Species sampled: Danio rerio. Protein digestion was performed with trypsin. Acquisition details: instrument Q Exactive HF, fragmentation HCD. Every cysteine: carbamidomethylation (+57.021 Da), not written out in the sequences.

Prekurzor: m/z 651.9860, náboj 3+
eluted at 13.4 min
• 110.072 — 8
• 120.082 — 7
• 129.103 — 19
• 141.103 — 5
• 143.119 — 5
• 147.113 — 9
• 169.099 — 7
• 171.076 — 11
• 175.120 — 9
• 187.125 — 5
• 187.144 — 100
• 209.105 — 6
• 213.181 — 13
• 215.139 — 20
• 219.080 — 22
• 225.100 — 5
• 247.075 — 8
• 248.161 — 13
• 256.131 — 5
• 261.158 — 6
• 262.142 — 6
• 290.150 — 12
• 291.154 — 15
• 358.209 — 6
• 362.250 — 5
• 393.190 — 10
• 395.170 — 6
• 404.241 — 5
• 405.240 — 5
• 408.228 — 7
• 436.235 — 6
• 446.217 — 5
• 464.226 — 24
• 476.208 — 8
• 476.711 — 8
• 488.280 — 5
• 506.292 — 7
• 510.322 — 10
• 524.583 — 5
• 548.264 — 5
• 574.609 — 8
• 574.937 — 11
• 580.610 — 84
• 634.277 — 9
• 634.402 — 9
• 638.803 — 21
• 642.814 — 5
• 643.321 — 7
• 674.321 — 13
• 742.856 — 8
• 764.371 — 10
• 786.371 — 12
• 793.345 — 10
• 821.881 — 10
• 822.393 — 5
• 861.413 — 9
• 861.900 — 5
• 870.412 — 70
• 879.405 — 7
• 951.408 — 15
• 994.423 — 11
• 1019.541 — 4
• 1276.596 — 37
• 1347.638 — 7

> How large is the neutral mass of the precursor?
Result 1952.936 Da; calc: (m/z − 1.00728) × 3.

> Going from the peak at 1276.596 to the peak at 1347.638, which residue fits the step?
The peaks are 71.042 apart, matching alanine (A) with residue mass 71.037.

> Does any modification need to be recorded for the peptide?
No modification to report.

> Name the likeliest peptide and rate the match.
1. TLPASHAPGKDDTNCLTR, 99%

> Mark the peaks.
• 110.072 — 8 immonium H
• 120.082 — 7 none
• 129.103 — 19 none
• 141.103 — 5 int(PA-CO)
• 143.119 — 5 none
• 147.113 — 9 none
• 169.099 — 7 int(PA)
• 171.076 — 11 none
• 175.120 — 9 y(1)
• 187.125 — 5 none
• 187.144 — 100 a(2)
• 209.105 — 6 int(HA)
• 213.181 — 13 none
• 215.139 — 20 b(2)
• 219.080 — 22 none
• 225.100 — 5 int(SH)
• 247.075 — 8 none
• 248.161 — 13 none
• 256.131 — 5 int(PAS)
• 261.158 — 6 none
• 262.142 — 6 none
• 290.150 — 12 none
• 291.154 — 15 none
• 358.209 — 6 none
• 362.250 — 5 none
• 393.190 — 10 int(PASH)
• 395.170 — 6 none
• 404.241 — 5 none
• 405.240 — 5 none
• 408.228 — 7 none
• 436.235 — 6 none
• 446.217 — 5 none
• 464.226 — 24 int(PASHA)
• 476.208 — 8 none
• 476.711 — 8 none
• 488.280 — 5 none
• 506.292 — 7 none
• 510.322 — 10 none
• 524.583 — 5 none
• 548.264 — 5 y(15)^3
• 574.609 — 8 none
• 574.937 — 11 none
• 580.610 — 84 y(16)^3
• 634.277 — 9 none
• 634.402 — 9 none
• 638.803 — 21 y(11)^2
• 642.814 — 5 none
• 643.321 — 7 none
• 674.321 — 13 y(12)^2
• 742.856 — 8 y(13)^2
• 764.371 — 10 y(6)
• 786.371 — 12 y(14)^2
• 793.345 — 10 none
• 821.881 — 10 y(15)^2
• 822.393 — 5 none
• 861.413 — 9 y(16)-H2O^2
• 861.900 — 5 y(16)-NH3^2
• 870.412 — 70 y(16)^2
• 879.405 — 7 y(7)
• 951.408 — 15 none
• 994.423 — 11 y(8)
• 1019.541 — 4 none
• 1276.596 — 37 y(11)
• 1347.638 — 7 y(12)